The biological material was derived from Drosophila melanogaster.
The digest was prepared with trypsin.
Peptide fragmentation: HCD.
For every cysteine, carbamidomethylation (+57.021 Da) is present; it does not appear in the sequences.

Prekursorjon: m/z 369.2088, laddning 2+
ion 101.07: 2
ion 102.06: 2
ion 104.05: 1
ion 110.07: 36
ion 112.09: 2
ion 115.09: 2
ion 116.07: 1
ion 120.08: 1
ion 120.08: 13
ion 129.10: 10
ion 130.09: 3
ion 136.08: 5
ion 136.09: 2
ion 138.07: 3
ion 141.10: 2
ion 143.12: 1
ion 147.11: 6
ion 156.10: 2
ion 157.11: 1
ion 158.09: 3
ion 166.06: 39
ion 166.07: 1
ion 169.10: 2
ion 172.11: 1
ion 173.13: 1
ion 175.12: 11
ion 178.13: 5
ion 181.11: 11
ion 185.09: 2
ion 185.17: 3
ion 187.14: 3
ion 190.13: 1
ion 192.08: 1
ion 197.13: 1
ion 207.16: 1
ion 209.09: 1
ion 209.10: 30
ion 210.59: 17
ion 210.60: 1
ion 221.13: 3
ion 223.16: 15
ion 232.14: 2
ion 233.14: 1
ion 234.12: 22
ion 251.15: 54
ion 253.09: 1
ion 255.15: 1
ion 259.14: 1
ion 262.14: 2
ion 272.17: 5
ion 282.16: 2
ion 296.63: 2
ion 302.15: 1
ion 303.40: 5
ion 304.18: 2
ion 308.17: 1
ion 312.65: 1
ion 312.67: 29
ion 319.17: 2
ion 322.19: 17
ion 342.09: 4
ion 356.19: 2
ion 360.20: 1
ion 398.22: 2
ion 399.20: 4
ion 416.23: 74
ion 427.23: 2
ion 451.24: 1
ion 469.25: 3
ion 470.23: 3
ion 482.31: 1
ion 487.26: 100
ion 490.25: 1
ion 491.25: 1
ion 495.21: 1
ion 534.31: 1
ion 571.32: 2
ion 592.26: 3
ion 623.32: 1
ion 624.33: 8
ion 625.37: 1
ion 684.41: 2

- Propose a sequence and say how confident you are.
  IHAPSGR [0.99]

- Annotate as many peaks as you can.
  - y1+, 175.12
- y2+, 232.14
- y3+, 319.17
- y4+, 416.23
- y5+, 487.26
- y6+, 624.33
- y6++, 312.67
- b2+, 251.15
- b3+, 322.19
- y1-H2O+, 157.11
- y1-NH3+, 158.09
- y3-NH3+, 302.15
- y4-H2O+, 398.22
- y4-NH3+, 399.20
- y5-H2O+, 469.25
- y5-NH3+, 470.23
- b2-H2O+, 233.14
- b3-H2O+, 304.18
- a2+, 223.16
- p-H2O++, 360.20
- AP-CO internal, 141.10
- AP internal, 169.10
- HA-CO internal, 181.11
- PS internal, 185.09
- HA internal, 209.10
- imm(H), 110.07
- imm(R-NH3), 112.09

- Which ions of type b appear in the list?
  b2 and b3.